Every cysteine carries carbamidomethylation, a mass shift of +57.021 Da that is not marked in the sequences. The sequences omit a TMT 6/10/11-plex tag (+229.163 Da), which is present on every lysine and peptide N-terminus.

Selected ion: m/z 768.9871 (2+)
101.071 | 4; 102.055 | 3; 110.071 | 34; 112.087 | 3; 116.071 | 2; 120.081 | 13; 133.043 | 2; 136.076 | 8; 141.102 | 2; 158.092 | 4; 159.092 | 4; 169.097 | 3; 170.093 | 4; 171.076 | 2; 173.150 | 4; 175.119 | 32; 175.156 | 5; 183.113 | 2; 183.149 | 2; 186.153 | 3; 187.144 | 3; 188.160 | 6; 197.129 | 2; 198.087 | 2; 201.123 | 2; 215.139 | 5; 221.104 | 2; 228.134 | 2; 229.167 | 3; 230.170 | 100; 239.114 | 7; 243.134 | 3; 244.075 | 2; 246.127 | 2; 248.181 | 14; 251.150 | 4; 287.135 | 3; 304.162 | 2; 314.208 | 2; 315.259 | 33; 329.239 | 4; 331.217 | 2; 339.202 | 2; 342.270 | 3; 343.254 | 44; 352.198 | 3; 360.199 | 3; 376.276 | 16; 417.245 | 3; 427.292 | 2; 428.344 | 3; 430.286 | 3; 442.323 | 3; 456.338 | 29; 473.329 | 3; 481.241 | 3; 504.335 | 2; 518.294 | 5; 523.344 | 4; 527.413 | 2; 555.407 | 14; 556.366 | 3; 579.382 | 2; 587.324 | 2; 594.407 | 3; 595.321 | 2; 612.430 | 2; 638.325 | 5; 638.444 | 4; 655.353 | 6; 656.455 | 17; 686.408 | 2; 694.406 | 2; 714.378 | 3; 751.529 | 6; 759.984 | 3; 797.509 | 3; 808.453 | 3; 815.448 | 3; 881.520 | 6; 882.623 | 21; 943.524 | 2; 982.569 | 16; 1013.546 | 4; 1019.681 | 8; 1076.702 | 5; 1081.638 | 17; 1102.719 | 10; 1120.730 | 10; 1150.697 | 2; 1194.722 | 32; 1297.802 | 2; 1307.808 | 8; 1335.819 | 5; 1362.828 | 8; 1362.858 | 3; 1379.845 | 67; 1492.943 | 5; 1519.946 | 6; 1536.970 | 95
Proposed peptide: ILVTLLHTLER
Certainty: 99%
Runners-up: -
PTMs: only the fixed ones
Formula: C68[13C]4H126N17[15N]O18
Monoisotopic mass: 1535.9602 Da
Intensity explained: 69%
Backbone bonds with an ion: 9 of 10
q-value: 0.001
Taxon: Homo sapiens
Measured neutral mass: 1535.960 Da
Order not fixed by the main ion series: none
Assigned peaks: 175.119 is y1 | 304.162 is y2 | 417.245 is y3 | 518.294 is y4 | 655.353 is y5 | 881.520 is y7 | 982.569 is y8 | 1081.638 is y9 | 1194.722 is y10 | 343.254 is b1 | 456.338 is b2 | 555.407 is b3 | 656.455 is b4 | 882.623 is b6 | 1019.681 is b7 | 1120.730 is b8 | 1362.858 is b10 | 158.092 is y1-NH3 | 287.135 is y2-NH3 | 638.325 is y5-NH3 | 638.444 is b4-H2O | 751.529 is b5-H2O | 1102.719 is b8-H2O | 315.259 is a1 | 428.344 is a2 | 527.413 is a3 | 759.984 is precursor-H2O^2+ | 1536.970 is precursor | 183.113 is internal VT-H2O | 187.144 is internal TL-CO | 197.129 is internal TL-H2O | 201.123 is internal VT | 215.139 is internal TL | 221.104 is internal HT-H2O | 239.114 is internal HT | 243.134 is internal LE | 251.150 is internal LH | 314.208 is internal LVT | 352.198 is internal LHT | 427.292 is internal LVTL | 481.241 is internal HTLE | 102.055 is Imm-E | 110.071 is Imm-H | 112.087 is Imm-R-NH3 | 230.170 is whole tag

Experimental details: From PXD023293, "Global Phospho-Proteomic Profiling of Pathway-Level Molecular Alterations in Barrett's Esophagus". Source species: Homo sapiens. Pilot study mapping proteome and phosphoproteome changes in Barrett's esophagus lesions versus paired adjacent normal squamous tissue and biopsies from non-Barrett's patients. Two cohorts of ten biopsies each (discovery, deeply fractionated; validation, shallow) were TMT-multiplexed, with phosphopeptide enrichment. Protein cleavage by trypsin. Instrument: Q Exactive HF-X. Where isotope peaks gave a fragment's charge, it was converted to its singly charged m/z.